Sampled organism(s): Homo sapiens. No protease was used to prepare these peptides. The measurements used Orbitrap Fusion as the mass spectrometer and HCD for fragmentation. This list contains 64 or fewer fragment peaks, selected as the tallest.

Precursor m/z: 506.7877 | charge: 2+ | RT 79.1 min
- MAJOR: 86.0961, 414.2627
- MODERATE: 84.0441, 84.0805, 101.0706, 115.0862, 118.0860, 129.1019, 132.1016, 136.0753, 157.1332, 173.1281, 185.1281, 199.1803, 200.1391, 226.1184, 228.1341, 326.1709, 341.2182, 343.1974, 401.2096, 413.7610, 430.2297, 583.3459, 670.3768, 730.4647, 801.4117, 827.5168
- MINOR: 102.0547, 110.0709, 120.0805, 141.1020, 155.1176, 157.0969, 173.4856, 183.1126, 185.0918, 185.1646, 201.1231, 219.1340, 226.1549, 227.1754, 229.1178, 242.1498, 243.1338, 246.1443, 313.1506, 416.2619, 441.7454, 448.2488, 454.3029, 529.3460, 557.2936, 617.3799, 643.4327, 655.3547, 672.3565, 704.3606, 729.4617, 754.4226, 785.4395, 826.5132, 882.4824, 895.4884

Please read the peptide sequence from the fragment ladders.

The precursor's neutral mass is 1011.561 Da, given m/z 506.7877 and charge 2+.

y series, C-terminal end first, starting from the mass of water plus a proton (19.018):
y1 118.0860: +99.0682 = V
y2 246.1443: +128.0583 = Q
y3 343.1974: +97.0531 = P
y4 430.2297: +87.0323 = S
y6 672.3565: +242.1268 = a gap that may be E + L/I, or K + N (this step gives no order)
y7 785.4395: +113.0830 = L/I
How far from the last y ion to MH+? 227.13 = a gap that may be A + R, or L/I + N, or Q + V (this step gives no order)

In the b series, reading runs from the N-terminus and begins at a proton (1.007):
b2 228.1341: +227.1268 = a gap that may be A + R, or L/I + N, or Q + V (this step gives no order)
b3 341.2182: +113.0841 = L/I
b4 454.3029: +113.0847 = L/I
b5 583.3459: +129.0430 = E
b6 670.3768: +87.0309 = S
b8 895.4884: +225.1116 = a gap that may be P + Q (this step gives no order)
Interval from the last b ion to the full peptide (MH+ less H2O): 99.07 = V

Combined: {227.1268}LLESPQV. These steps give only the mass of each gap. I and L are not distinguished.

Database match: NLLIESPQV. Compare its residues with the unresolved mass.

227.1268: NL, 227.127 by calculation
The whole peptide comes to 1011.560 Da, against 1011.561 measured.

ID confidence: 0.99
Fragment matches: immonium E-H2O (84.0441); immonium L/I (86.0961); immonium Q (101.0706); immonium E (102.0547); y1 (118.0860); a2 (200.1391); b2 (228.1341); y2-NH3 (229.1178); y2 (246.1443); int(SPQ) (313.1506); y3-NH3 (326.1709); b3 (341.2182); y3 (343.1974); y4 (430.2297); b4 (454.3029); b5 (583.3459); b6 (670.3768); y6 (672.3565); y7 (785.4395); b8 (895.4884)